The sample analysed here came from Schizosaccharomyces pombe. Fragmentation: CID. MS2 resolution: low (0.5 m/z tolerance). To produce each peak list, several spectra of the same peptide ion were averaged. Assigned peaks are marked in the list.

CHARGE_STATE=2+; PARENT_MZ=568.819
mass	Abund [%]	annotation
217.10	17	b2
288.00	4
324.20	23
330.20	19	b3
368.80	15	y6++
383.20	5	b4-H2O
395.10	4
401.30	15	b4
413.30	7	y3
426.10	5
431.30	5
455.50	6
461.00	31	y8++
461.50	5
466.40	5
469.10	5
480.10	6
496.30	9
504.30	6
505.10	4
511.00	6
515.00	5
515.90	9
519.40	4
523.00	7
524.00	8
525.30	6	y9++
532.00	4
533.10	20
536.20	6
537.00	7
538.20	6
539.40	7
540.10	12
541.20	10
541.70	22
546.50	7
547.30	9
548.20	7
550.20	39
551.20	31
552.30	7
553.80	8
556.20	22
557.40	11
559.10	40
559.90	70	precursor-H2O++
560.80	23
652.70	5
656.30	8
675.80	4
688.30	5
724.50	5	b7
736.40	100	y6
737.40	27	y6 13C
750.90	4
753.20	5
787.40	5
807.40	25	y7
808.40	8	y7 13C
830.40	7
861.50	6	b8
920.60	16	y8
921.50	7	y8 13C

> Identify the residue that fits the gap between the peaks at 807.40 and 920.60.
Measured gap 113.20 versus residue mass 113.08: a match to leucine or isoleucine (L/I).

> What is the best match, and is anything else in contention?
SELAPLLHEK
Assignment confidence: secure, 99%

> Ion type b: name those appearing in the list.
b2, b3, b4, b7 and b8.

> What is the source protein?
ATP-dependent RNA helicase mak5 (mak5, O74393), residues 592 to 601.

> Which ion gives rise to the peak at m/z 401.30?
The peak at m/z 401.30 belongs to b4, i.e. the first 4 residues (SELA), charge 1+.

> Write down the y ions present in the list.
y3, y6, y7, y8 and y9.